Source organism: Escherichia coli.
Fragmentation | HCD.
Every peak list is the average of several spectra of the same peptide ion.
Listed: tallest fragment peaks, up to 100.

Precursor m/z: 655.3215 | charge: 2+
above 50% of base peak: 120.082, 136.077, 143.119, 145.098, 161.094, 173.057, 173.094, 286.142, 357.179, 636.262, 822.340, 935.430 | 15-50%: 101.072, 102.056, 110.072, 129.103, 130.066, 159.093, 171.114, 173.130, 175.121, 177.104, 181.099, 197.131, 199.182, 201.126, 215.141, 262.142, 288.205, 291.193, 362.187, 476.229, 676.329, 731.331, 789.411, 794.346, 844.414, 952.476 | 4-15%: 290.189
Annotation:
mz,ion
110.072,H immonium
159.093,W immonium
161.094,y2
197.131,a2
262.142,y3
362.187,b3
476.229,b4
636.262,b5
794.346,a6
822.340,b6
935.430,b7
Sequence: Q[Gln->pyro-Glu]IHNC[Carbamidomethyl]WLITAA (confidence 99%)
Mods: cyclisation to pyroglutamate on Q1 and carbamidomethylation on C5; Molecular formula: C59H88N16O16S; Bonds covered: 7 of 10; Residues the ladder does not order: Q1-H3